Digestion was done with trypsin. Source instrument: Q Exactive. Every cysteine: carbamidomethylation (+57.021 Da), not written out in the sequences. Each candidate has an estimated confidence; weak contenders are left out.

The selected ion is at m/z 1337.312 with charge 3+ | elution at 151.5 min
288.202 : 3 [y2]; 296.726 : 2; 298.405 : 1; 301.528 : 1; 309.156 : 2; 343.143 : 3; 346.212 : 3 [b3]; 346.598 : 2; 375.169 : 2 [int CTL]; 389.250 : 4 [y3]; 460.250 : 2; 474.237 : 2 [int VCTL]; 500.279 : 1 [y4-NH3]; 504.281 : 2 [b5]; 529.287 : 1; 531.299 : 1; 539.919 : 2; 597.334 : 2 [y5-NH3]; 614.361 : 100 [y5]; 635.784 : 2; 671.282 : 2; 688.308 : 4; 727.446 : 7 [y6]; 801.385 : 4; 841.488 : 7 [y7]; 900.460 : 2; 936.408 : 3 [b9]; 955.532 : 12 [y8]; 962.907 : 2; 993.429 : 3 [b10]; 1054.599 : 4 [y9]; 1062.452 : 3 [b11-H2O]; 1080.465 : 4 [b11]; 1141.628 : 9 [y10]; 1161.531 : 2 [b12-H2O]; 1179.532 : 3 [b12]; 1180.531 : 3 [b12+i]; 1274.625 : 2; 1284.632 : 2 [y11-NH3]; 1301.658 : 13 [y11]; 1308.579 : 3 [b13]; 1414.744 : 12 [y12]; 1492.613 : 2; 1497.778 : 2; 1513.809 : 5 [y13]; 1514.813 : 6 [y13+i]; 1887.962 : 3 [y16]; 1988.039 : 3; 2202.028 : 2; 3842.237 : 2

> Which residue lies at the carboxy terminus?
That is arginine (R).

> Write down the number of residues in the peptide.
The peptide is 37 residues long.

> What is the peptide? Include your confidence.
FVVASGEDMGSVEDESVDAVVCTLVLCSVNNIPQTLR
Confidence: near certain, 99%

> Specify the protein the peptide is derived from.
Thiol methyltransferase 1A (TMT1A, A0A671XVH7), residues 121 to 157.